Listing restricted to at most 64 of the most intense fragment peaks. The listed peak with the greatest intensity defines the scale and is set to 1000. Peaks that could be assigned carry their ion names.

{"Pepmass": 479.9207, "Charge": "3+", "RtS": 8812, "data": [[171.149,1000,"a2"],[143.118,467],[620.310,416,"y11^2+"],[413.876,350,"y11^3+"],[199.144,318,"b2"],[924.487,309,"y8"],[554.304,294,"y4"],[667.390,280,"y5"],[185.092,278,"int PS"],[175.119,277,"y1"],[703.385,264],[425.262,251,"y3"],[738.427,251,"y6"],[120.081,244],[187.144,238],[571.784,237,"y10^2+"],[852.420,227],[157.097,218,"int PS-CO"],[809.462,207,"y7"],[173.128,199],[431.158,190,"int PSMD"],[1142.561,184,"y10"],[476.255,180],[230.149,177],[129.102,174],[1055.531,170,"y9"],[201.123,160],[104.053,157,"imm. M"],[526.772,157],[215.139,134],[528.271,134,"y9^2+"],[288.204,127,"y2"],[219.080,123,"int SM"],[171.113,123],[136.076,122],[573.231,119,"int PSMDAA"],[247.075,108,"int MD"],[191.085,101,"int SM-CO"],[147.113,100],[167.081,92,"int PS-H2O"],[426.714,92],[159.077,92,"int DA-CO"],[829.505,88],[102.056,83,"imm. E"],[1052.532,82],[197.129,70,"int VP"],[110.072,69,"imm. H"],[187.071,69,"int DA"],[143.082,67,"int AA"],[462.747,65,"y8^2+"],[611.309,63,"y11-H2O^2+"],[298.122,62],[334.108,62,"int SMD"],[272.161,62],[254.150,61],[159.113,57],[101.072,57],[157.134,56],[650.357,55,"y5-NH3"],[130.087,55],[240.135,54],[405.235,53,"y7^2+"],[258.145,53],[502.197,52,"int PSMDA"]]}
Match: VVPSMDAALEHIR
How sure: firm
Alternative assignments: none close
Modifications: none; Calculated mass: 1436.7446 Da; Precursor mass error: -3.0 ppm; Share of listed intensity explained: 65%

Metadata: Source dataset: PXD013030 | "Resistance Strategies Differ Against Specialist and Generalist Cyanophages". Sample details: organism: Synechococcus; treatment: cyanophage infection. Proteins were cut into peptides with trypsin. The peptide ions were fragmented by HCD; the mass spectrometer was Q Exactive.